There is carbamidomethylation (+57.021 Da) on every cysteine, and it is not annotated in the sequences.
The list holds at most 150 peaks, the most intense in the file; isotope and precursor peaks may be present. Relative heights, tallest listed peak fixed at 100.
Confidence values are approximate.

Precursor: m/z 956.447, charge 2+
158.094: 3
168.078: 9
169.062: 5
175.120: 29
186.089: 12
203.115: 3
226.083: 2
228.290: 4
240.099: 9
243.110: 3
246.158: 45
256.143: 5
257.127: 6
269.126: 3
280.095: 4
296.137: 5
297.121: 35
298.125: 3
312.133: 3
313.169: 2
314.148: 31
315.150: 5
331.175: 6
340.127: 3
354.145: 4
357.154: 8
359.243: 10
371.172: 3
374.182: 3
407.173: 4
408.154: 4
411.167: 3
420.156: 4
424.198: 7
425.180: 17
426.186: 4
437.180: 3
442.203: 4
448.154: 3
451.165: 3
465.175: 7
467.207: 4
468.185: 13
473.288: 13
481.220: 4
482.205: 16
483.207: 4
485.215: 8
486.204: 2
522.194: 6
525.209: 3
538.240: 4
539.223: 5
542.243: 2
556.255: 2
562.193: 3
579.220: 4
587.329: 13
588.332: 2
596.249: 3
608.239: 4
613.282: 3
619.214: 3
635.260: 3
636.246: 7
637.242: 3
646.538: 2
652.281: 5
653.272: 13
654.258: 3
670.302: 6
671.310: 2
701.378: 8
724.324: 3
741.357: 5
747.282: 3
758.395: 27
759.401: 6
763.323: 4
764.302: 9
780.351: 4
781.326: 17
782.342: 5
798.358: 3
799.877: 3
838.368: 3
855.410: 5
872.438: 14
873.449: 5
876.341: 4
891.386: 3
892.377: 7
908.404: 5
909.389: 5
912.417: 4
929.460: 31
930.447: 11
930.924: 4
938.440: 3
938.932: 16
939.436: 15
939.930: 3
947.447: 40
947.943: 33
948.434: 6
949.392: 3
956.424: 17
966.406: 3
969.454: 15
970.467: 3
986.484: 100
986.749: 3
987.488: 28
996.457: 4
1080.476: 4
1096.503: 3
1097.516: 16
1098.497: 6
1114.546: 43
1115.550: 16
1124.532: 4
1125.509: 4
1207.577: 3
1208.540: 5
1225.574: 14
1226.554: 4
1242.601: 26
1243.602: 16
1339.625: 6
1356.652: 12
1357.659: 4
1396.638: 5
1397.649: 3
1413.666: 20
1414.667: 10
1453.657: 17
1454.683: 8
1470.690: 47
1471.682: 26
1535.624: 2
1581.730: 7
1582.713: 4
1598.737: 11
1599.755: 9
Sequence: QGQQGGNQQGGNGNNNIAR
Certainty: 99%
Formula: C72H118N32O30 | Monoisotopic mass: 1910.8692 Da | Explained intensity: 74% | Neutral mass: 1910.879 Da | Order not fixed by the main ion series: Q1-G2
Peak assignments: 175.12 y(1) | 246.16 y(2) | 359.24 y(3) | 473.29 y(4) | 587.33 y(5) | 701.38 y(6) | 758.40 y(7) | 872.44 y(8) | 929.46 y(9) | 986.48 y(10) | 1114.55 y(11) | 1242.60 y(12) | 1356.65 y(13) | 1413.67 y(14) | 1470.69 y(15) | 1598.74 y(16) | 799.88 y(16)++ | 186.09 b(2) | 314.15 b(3) | 442.20 b(4) | 556.26 b(6) | 670.30 b(7) | 798.36 b(8) | 855.41 y(8)-NH3 | 969.45 y(10)-NH3 | 1097.52 y(11)-NH3 | 1225.57 y(12)-NH3 | 1339.63 y(13)-NH3 | 1396.64 y(14)-NH3 | 1453.66 y(15)-NH3 | 1581.73 y(16)-NH3 | 168.08 b(2)-H2O | 169.06 b(2)-NH3 | 296.14 b(3)-H2O | 297.12 b(3)-NH3 | 424.20 b(4)-H2O | 425.18 b(4)-NH3 | 481.22 b(5)-H2O | 482.21 b(5)-NH3 | 538.24 b(6)-H2O | 539.22 b(6)-NH3 | 652.28 b(7)-H2O | 653.27 b(7)-NH3 | 780.35 b(8)-H2O | 781.33 b(8)-NH3 | 908.40 b(9)-H2O | 909.39 b(9)-NH3 | 966.41 b(10)-NH3 | 158.09 a(2) | 947.45 prec-H2O++ | 243.11 int. NQ | 257.13 int. QQ | 357.15 int. QGGN | 371.17 int. NQQ | 298.13 b(3)-NH3 isotope | 315.15 b(3) isotope | 426.19 b(4)-NH3 isotope | 483.21 b(5)-NH3 isotope | 588.33 y(5) isotope | 671.31 b(7) isotope | 759.40 y(7) isotope | 873.45 y(8) isotope | 947.94 prec-H2O++ isotope | 987.49 y(10) isotope | 1115.55 y(11) isotope | 1243.60 y(12) isotope | 1357.66 y(13) isotope | 1397.65 y(14)-NH3 isotope | 1414.67 y(14) isotope | 1471.68 y(15) isotope

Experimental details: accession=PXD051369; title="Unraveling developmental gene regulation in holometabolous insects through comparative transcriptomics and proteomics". The sample under study is from Bombyx mori. The enzyme used for digestion was trypsin. Instrument: Orbitrap Exploris 480, HCD.